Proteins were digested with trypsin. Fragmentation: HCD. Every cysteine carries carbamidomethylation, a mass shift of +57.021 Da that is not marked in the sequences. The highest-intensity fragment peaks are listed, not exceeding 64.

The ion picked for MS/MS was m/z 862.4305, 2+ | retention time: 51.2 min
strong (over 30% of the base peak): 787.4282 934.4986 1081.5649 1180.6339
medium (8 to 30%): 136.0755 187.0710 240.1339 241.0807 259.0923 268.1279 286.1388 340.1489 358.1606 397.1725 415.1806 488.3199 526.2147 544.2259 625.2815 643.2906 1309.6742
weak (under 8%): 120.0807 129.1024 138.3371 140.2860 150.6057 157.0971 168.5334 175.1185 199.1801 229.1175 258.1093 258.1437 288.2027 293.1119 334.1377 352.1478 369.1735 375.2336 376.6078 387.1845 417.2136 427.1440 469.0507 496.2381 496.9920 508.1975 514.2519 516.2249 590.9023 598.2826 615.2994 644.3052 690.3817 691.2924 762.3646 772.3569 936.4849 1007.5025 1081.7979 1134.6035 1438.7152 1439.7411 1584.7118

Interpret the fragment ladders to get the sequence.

The precursor has m/z 862.4305 and charge 2+, which gives a neutral mass of 1722.846 Da.

y series | from C-terminus | start H2O + H+ (19.018):
y1 175.1185: +156.1007 = R
y2 288.2027: +113.0842 = L/I
y3 375.2336: +87.0309 = S
y4 488.3199: +113.0863 = L/I
y6 690.3817: +202.0618 = a mass that would fit A + M, or D + S
y7 787.4282: +97.0465 = P
y8 934.4986: +147.0704 = F
y9 1081.5649: +147.0663 = F
y10 1180.6339: +99.0690 = V
y11 1309.6742: +129.0403 = E
y12 1438.7152: +129.0410 = perhaps E
The whole peptide (MH+) lies 285.14 above the last y ion, matching a mass that would fit E + R, or V + W

b ladder, starting at 1.007 for a proton, read from the N-terminus:
b? 187.0710: +186.0637 = a mass that would fit W, or A + D, or E + G
b? 286.1388: +99.0678 = V
b? 415.1806: +129.0418 = perhaps E
b? 544.2259: +129.0453 = E
b? 643.2906: +99.0647 = V

What the steps support is <186.0637>V<129.0418>EVFFP<202.0618>LSLR; they leave the rest open. L = Leu or Ile.

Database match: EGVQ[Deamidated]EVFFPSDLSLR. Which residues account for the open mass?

Gap 186.0637 -> EG (186.064)
Gap 129.0418 -> Q[Deamidated] (129.043)
Gap 202.0618 -> SD (202.059)
Its calculated mass is 1722.846 Da, and the precursor gives 1722.846.

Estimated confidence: firm, 99%
Peak assignments: 175.1185: y1 | 288.2027: y2 | 375.2336: y3 | 488.3199: y4 | 690.3817: y6 | 787.4282: y7 | 934.4986: y8 | 1081.5649: y9 | 1180.6339: y10 | 1309.6742: y11 | 1438.7152: y12 | 187.0710: b2 | 286.1388: b3 | 415.1806: b4 | 544.2259: b5 | 643.2906: b6 | 268.1279: b3-H2O | 397.1725: b4-H2O | 526.2147: b5-H2O | 625.2815: b6-H2O | 772.3569: b7-H2O | 258.1437: a3 | 387.1845: a4 | 516.2249: a5 | 615.2994: a6 | 129.1024: internal GV-CO | 157.0971: internal GV | 229.1175: internal VQ[Deamidated] | 241.0807: internal Q[Deamidated]E-H2O | 259.0923: internal Q[Deamidated]E | 340.1489: internal VQ[Deamidated]E-H2O | 358.1606: internal VQ[Deamidated]E | 120.0807: immonium F